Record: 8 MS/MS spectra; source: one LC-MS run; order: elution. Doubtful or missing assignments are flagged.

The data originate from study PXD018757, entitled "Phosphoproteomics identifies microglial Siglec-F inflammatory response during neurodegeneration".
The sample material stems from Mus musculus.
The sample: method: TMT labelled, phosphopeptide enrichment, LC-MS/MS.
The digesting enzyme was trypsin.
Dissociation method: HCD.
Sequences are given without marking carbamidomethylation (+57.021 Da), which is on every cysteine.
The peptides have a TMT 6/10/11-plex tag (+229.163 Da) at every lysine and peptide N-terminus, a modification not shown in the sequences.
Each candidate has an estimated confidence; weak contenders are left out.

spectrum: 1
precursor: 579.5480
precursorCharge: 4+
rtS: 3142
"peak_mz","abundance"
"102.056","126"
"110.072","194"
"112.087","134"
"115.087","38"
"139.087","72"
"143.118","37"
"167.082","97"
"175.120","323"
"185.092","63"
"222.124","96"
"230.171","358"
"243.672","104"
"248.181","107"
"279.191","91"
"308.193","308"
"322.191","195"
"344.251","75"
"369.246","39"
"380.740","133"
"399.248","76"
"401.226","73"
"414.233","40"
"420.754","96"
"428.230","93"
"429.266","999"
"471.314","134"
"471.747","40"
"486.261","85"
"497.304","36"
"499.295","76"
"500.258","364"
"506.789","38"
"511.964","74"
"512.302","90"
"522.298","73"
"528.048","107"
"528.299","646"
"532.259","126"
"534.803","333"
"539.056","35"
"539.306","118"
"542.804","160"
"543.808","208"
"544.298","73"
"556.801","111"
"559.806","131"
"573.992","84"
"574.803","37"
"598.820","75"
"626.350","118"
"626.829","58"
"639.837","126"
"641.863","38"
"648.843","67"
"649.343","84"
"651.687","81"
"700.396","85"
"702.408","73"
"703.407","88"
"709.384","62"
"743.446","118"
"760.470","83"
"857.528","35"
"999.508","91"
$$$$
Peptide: RQEM[+15.9949]ESGITT[+79.9663]PPKMR - 65%; or RQEM[+15.9949]ESGIT[+79.9663]TPPKMR - 20%
Same sequence; the site is what is uncertain.
Fragment ions for the first candidate: 175.120 y1, 760.470 y4, 380.740 y4²⁺, 857.528 y5, 429.266 y5²⁺, 322.191 b3²⁺, 532.259 b7²⁺, 743.446 y4-NH3, 420.754 y5-NH3²⁺, 497.304 b2-NH3, 626.350 b3-NH3, 999.508 b7-CH4SO, 102.056 immonium E, 112.087 immonium R-NH3, 230.171 whole tag

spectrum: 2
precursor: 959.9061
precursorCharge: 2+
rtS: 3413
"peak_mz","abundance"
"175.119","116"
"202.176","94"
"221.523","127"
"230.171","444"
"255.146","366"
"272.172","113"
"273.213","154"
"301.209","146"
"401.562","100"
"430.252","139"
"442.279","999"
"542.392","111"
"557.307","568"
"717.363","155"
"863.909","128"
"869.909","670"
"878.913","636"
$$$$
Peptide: AEETGM[+15.9949]S[+79.9663]SEDDGLPR - 45%; or AEETGM[+15.9949]SS[+79.9663]EDDGLPR - 45%; or AEET[+79.9663]GM[+15.9949]SSEDDGLPR - 5%
Same sequence; the site is what is uncertain.
Fragment ions for the first candidate: 175.119 y1, 272.172 y2, 442.279 y4, 557.307 y5, 301.209 b1, 430.252 b2, 717.363 b5, 255.146 y2-NH3, 273.213 a1, 230.171 whole tag

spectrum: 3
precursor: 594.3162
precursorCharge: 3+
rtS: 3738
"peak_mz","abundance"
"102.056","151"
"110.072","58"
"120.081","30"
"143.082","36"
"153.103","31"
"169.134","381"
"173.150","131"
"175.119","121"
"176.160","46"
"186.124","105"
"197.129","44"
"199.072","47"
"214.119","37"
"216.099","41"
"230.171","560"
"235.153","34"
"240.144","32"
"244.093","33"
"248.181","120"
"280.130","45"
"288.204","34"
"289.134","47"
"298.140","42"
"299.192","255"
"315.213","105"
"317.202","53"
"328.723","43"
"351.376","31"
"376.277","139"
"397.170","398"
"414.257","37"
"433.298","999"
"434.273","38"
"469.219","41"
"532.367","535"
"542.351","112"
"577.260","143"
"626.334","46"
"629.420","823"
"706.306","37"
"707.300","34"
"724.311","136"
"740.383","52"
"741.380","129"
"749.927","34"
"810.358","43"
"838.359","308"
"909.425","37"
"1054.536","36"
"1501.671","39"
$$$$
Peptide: S[+79.9663]PTENVNTPVGK - 95%; or SPT[+79.9663]ENVNTPVGK - 5%
Same sequence; the site is what is uncertain.
Fragment ions for the first candidate: 376.277 y1, 433.298 y2, 532.367 y3, 629.420 y4, 315.213 y4²⁺, 397.170 b1, 724.311 b4, 838.359 b5, 577.260 b3-H2O, 626.334 b4-H3PO4, 706.306 b4-H2O, 740.383 b5-H3PO4, 1054.536 b8-H3PO4, 810.358 a5, 169.134 internal PV-CO, 186.124 internal NV-CO, 197.129 internal PV, 214.119 internal NV, 216.099 internal NT, 244.093 internal EN, 102.056 immonium E, 230.171 whole tag

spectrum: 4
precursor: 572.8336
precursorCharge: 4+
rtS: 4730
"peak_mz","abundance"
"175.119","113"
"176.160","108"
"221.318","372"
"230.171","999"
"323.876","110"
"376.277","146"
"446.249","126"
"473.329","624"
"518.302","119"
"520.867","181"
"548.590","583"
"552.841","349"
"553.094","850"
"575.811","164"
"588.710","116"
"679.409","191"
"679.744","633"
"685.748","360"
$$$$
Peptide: TDYDKS[+79.9663]PLKPK - 85%
Fragment ions: 376.277 y1, 473.329 y2, 520.867 y5²⁺, 446.249 b2, 575.811 b6-H3PO4²⁺, 230.171 whole tag

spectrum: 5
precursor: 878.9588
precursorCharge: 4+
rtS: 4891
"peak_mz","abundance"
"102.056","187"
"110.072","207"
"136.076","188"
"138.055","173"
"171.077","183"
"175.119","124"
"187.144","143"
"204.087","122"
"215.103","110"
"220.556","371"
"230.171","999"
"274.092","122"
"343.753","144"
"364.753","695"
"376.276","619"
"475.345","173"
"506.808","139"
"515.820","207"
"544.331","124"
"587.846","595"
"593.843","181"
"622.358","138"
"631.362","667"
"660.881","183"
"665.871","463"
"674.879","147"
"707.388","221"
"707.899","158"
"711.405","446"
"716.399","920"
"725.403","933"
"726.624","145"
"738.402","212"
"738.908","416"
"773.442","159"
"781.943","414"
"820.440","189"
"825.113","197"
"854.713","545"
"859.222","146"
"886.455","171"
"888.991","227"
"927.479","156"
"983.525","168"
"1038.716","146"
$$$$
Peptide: KVAGSEGSSSTLVDYTSTSSTGGS[+79.9663]PVRK - 70%; or KVAGSEGSSSTLVDYTSTSST[+79.9663]GGSPVRK - 15%
Same sequence; the site is what is uncertain.
Fragment ions for the first candidate: 376.276 y1, 364.753 y4²⁺, 343.753 b2²⁺, 515.820 b6²⁺, 544.331 b7²⁺, 587.846 b8²⁺, 631.362 b9²⁺, 674.879 b10²⁺, 725.403 b11²⁺, 781.943 b12²⁺, 888.991 b14²⁺, 593.843 y10-H3PO4²⁺, 738.402 y13-H3PO4²⁺, 983.525 y17-H3PO4²⁺, 622.358 b9-H2O²⁺, 665.871 b10-H2O²⁺, 716.399 b11-H2O²⁺, 215.103 internal VD, 102.056 immonium E, 136.076 immonium Y, 230.171 whole tag

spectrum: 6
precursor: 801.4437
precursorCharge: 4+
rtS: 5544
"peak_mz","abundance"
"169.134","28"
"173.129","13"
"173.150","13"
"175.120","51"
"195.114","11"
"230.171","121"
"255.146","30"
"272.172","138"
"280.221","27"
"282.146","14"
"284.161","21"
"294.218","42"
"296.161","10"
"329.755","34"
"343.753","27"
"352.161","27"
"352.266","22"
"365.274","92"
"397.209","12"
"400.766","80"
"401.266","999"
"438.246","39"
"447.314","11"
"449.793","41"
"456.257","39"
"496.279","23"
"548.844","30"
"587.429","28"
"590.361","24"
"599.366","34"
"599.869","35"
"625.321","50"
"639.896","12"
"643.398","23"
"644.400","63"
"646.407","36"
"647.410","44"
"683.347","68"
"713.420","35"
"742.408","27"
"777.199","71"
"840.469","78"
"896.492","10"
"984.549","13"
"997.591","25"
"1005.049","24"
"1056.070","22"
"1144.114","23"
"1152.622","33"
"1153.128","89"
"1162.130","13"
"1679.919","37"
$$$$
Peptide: KVDPPTTVEPVSLGKADSAS[+79.9663]PSPR - 70%; or KVDPPTTVEPVSLGKADS[+79.9663]ASPSPR - 15%; or KVDPPTTVEPVSLGKADSASPS[+79.9663]PR - 10%
Same sequence; the site is what is uncertain.
Fragment ions for the first candidate: 175.120 y1, 272.172 y2, 456.257 y4, 587.429 b1, 294.218 b1²⁺, 343.753 b2²⁺, 401.266 b3²⁺, 449.793 b4²⁺, 548.844 b6²⁺, 599.366 b7²⁺, 713.420 b9²⁺, 255.146 y2-NH3, 438.246 y4-H2O, 683.347 y7-H3PO4, 742.408 y13-H3PO4²⁺, 1679.919 y15-H3PO4, 840.469 y15-H3PO4²⁺, 1005.049 y18-H3PO4²⁺, 1152.622 y21-H3PO4²⁺, 590.361 b7-H2O²⁺, 639.896 b8-H2O²⁺, 195.114 internal PP, 282.146 internal PSP, 284.161 internal PVS, 296.161 internal PPT, 397.209 internal PPTT, 496.279 internal PPTTV, 625.321 internal PPTTVE, 230.171 whole tag, 599.869 b7²⁺ isotope, 1153.128 y21-H3PO4²⁺ isotope

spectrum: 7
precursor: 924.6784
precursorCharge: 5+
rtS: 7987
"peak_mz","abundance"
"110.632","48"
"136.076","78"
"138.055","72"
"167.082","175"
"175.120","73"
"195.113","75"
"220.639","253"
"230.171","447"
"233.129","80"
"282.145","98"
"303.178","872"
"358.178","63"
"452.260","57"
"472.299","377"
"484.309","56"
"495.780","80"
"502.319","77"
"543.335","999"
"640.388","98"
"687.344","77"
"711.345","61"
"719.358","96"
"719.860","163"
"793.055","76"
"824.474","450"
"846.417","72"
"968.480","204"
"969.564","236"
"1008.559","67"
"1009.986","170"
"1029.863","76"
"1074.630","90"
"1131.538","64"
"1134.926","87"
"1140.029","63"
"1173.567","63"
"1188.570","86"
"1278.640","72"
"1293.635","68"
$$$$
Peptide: LEAPPSPSLGSGLGSKPLPPYPTEPSS[+79.9663]PERSPPSPATDQR - 35%; or LEAPPSPSLGSGLGSKPLPPYPTEPSSPERS[+79.9663]PPSPATDQR - 10%; or LEAPPSPSLGS[+79.9663]GLGSKPLPPYPTEPSSPERSPPSPATDQR - 10%; or LEAPPSPSLGSGLGS[+79.9663]KPLPPYPTEPSSPERSPPSPATDQR - 10%
Same sequence; the site is what is uncertain.
Fragment ions for the first candidate: 175.120 y1, 303.178 y2, 687.344 y6, 968.480 y9, 719.358 y13²⁺, 472.299 b2, 543.335 b3, 640.388 b4, 824.474 b6, 1008.559 b8, 195.113 internal PP, 282.145 internal PPS, 358.178 internal PPY, 484.309 internal GSK-H2O, 502.319 internal GSK, 136.076 immonium Y, 230.171 whole tag, 719.860 y13²⁺ isotope

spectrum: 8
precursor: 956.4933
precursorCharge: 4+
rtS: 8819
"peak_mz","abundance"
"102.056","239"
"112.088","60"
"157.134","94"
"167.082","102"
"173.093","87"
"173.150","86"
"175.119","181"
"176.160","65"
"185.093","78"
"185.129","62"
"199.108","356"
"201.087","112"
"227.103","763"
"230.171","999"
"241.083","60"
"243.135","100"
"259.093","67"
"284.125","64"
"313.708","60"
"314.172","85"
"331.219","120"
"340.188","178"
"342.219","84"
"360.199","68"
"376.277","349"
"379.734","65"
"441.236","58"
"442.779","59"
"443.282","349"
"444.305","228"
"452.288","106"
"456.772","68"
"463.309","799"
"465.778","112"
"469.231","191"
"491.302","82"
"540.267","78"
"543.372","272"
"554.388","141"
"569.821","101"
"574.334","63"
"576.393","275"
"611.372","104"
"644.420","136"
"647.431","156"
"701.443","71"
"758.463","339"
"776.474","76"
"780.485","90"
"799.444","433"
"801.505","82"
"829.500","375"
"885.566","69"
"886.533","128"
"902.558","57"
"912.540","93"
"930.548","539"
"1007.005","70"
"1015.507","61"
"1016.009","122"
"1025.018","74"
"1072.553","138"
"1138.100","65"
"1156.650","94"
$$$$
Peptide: TLVTGGATPELEALIAEENALRGGYST[+79.9663]PQTLANR - 65%; or TLVTGGATPELEALIAEENALRGGYS[+79.9663]TPQTLANR - 20%; or TLVTGGATPELEALIAEENALRGGY[+79.9663]STPQTLANR - 5%
Same sequence; the site is what is uncertain.
Fragment ions for the first candidate: 175.119 y1, 360.199 y3, 574.334 y5, 799.444 y7, 331.219 b1, 444.305 b2, 543.372 b3, 644.420 b4, 701.443 b5, 758.463 b6, 829.500 b7, 930.548 b8, 1156.650 b10, 1015.507 y19-H3PO4²⁺, 912.540 b8-H2O, 801.505 a7, 902.558 a8, 314.172 internal LEA, 340.188 internal PEL, 441.236 internal TPEL, 469.231 internal PELE, 540.267 internal PELEA, 102.056 immonium E, 112.088 immonium R-NH3, 230.171 whole tag, 1016.009 y19-H3PO4²⁺ isotope